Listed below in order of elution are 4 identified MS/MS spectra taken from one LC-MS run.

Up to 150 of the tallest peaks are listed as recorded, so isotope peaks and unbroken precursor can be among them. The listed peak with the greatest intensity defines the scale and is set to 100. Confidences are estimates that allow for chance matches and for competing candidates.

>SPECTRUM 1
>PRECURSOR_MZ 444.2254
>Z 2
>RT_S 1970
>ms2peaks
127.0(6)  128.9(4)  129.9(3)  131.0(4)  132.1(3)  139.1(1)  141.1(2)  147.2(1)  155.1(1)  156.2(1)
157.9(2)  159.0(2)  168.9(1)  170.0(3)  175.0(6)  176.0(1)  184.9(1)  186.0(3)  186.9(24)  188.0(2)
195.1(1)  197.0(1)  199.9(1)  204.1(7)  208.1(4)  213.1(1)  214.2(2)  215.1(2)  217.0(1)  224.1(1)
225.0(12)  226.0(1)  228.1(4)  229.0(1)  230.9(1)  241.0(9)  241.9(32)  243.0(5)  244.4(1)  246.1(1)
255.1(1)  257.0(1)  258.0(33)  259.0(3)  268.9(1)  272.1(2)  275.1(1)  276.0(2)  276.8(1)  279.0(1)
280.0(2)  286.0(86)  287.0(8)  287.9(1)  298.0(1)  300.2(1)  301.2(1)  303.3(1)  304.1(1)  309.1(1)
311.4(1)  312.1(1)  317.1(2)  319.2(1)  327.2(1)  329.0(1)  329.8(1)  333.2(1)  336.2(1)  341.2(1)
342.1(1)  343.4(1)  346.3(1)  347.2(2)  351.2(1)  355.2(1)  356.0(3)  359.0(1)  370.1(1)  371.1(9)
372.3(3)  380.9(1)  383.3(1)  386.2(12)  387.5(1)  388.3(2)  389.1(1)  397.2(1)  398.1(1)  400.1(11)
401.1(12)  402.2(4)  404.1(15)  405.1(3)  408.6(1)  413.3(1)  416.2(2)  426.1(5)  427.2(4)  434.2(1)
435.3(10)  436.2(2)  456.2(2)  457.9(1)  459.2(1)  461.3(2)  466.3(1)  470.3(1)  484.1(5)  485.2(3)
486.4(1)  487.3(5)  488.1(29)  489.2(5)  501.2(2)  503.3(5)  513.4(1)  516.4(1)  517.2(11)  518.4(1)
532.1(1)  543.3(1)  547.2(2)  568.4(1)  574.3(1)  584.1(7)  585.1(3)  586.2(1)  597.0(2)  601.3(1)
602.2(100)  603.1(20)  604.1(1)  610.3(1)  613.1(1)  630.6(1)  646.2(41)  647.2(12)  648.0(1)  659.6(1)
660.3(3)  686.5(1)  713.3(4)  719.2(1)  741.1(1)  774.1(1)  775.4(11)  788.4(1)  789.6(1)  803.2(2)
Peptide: VWNSPER, 0.99
Calculated mass: 886.4297 Da
Measured neutral mass: 886.436 Da
Explained peaks: 175.0 is y1 | 401.1 is y3 | 488.1 is y4 | 602.2 is y5 | 286.0 is b2 | 400.1 is b3 | 713.3 is b6 | 258.0 is a2 | 435.3 is prec-H2O++ | 159.0 is immonium W | 402.2 is y3 iso1 | 489.2 is y4 iso1 | 603.1 is y5 iso1

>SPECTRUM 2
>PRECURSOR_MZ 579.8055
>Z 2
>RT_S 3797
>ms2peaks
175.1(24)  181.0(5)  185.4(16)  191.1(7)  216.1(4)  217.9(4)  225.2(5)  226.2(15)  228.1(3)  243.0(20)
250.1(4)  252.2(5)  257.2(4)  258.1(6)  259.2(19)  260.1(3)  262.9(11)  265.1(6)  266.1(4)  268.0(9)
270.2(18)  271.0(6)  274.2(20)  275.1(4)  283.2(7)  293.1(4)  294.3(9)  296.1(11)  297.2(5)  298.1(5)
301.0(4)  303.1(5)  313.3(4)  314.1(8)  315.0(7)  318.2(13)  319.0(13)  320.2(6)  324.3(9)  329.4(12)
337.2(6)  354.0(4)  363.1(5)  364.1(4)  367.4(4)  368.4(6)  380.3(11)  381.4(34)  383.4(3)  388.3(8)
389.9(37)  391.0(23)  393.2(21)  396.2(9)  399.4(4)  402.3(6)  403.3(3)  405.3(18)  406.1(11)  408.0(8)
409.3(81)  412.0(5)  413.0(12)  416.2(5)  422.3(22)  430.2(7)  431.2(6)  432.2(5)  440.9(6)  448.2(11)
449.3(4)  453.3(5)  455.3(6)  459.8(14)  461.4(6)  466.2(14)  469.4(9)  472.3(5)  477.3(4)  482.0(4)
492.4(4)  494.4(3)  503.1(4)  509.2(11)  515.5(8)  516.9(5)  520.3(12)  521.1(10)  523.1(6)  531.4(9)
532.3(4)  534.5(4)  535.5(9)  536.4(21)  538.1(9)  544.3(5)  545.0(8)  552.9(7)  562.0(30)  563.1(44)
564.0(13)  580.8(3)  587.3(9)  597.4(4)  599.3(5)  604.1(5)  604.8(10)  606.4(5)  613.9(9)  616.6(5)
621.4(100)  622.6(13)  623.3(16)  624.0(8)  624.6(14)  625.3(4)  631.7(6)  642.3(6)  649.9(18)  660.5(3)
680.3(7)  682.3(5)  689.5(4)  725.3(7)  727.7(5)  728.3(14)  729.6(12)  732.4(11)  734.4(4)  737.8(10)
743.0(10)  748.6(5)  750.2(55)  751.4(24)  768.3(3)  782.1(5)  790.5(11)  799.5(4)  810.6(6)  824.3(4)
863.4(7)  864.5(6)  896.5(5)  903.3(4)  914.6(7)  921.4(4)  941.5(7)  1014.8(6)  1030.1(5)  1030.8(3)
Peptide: [Gln->pyro-Glu]-QLALEC[Carbamidomethyl]ASKR, 0.98
Calculated mass: 1157.5863 Da
Measured neutral mass: 1157.596 Da
Explained peaks: 175.1 is y1 | 303.1 is y2 | 389.9 is y3 | 461.4 is y4 | 621.4 is y5 | 750.2 is y6 | 863.4 is y7 | 225.2 is b2 | 296.1 is b3 | 409.3 is b4 | 538.1 is b5 | 520.3 is b5-H2O | 680.3 is b6-H2O | 268.0 is a3

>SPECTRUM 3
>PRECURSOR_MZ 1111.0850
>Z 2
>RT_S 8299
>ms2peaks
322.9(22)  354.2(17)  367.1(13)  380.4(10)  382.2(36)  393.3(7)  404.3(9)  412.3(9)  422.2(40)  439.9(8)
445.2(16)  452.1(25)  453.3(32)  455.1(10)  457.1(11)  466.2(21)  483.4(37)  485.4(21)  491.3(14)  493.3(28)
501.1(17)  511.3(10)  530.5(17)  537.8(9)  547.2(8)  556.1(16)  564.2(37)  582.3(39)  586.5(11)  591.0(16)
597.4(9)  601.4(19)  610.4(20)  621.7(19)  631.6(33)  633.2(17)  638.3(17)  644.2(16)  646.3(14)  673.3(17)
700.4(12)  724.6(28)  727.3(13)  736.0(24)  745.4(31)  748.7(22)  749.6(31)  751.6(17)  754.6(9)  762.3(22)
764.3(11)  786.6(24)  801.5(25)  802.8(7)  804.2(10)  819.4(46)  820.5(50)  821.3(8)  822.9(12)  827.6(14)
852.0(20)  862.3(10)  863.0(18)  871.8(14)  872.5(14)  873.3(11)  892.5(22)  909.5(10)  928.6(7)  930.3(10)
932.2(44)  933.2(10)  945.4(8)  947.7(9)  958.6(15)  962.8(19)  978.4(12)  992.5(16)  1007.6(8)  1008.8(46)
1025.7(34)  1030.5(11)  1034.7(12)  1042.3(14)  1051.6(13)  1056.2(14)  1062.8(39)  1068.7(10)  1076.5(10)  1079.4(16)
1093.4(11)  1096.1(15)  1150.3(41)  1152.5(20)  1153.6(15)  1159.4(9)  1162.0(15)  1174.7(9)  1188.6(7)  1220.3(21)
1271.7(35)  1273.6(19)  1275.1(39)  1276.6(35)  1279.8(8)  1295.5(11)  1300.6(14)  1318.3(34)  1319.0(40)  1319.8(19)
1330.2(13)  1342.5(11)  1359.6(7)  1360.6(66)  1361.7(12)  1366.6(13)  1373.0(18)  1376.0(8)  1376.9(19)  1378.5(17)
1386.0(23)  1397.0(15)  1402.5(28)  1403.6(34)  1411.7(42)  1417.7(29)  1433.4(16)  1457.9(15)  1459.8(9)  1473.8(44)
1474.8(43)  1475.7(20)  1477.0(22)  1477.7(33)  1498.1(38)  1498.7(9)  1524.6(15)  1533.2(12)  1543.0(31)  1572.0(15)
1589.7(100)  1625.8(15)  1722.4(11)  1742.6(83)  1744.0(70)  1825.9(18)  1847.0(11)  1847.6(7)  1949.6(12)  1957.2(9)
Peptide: SGEQVMLVTNETLAPLYLDK, 0.90
Calculated mass: 2220.1348 Da
Measured neutral mass: 2220.155 Da
Explained peaks: 819.4 is y7 | 932.2 is y8 | 582.3 is y10++ | 1276.6 is y11 | 1589.7 is y14 | 501.1 is b5 | 745.4 is b7 | 945.4 is b9 | 1188.6 is b11 | 1402.5 is b13 | 1473.8 is b14 | 1847.0 is b17 | 1359.6 is y12-H2O | 727.3 is b7-H2O | 928.6 is b9-NH3 | 933.2 is y8 iso1 | 1474.8 is b14 iso1

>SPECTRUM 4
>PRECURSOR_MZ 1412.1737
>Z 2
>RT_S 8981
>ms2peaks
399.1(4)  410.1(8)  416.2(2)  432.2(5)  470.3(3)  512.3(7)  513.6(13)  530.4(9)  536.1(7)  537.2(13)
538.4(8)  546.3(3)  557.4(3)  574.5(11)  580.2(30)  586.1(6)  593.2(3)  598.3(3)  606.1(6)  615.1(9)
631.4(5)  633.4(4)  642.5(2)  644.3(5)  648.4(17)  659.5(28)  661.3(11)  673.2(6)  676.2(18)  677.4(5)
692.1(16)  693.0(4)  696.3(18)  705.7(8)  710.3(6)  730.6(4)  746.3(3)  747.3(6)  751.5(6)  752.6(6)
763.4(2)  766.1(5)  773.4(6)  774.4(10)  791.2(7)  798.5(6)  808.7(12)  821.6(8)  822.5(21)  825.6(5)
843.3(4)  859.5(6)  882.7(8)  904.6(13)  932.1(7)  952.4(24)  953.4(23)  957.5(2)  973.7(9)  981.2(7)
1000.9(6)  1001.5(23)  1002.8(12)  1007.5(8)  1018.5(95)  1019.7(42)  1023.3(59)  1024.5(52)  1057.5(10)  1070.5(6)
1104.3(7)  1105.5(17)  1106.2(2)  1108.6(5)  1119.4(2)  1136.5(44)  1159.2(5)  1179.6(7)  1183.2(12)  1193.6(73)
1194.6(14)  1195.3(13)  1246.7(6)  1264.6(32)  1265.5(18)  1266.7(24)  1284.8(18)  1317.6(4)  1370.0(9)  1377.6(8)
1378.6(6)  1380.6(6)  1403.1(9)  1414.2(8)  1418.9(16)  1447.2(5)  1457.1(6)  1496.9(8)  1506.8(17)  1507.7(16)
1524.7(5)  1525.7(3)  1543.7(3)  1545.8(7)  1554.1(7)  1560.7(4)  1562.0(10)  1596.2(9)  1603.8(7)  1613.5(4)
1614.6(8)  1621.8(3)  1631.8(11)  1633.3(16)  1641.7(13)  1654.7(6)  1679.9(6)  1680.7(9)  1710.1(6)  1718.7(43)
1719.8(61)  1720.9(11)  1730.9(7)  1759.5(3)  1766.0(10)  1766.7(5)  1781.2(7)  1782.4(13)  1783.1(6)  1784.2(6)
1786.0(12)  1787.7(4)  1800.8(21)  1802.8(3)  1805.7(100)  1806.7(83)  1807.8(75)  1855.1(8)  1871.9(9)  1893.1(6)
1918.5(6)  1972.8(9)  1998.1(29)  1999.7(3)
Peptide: GFNNFIDPISPDELAGLAMESEVDSR, 0.99
Calculated mass: 2822.3069 Da
Measured neutral mass: 2822.333 Da
Explained peaks: 952.4 is y8 | 1023.3 is y9 | 1136.5 is y10 | 1193.6 is y11 | 1264.6 is y12 | 1377.6 is y13 | 1621.8 is y15 | 1718.7 is y16 | 1805.7 is y17 | 580.2 is b5 | 1018.5 is b9 | 1105.5 is b10 | 1317.6 is b12 | 1800.8 is b17 | 1871.9 is b18 | 1119.4 is y10-NH3 | 1787.7 is y17-H2O | 416.2 is b4-NH3 | 676.2 is b6-NH3 | 791.2 is b7-NH3 | 1001.5 is b9-NH3 | 1403.1 is prec-H2O++ | 1194.6 is y11 iso1 | 1265.5 is y12 iso1 | 1378.6 is y13 iso1 | 1806.7 is y17 iso1

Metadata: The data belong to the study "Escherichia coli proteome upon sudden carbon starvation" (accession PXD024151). The analysed material came from Escherichia coli. The study compares the proteome of Escherichia coli in exponential growth in LB with cells that were suddenly shifted to carbon-free M9 salts for 4 hours. Each condition has two biological replicates, analysed label-free. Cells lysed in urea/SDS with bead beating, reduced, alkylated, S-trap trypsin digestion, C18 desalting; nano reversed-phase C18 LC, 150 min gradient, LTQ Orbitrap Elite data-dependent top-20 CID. Digest: trypsin. Acquisition details: instrument LTQ Orbitrap Elite, fragmentation CID. Fragment m/z values are accurate only to about 0.5.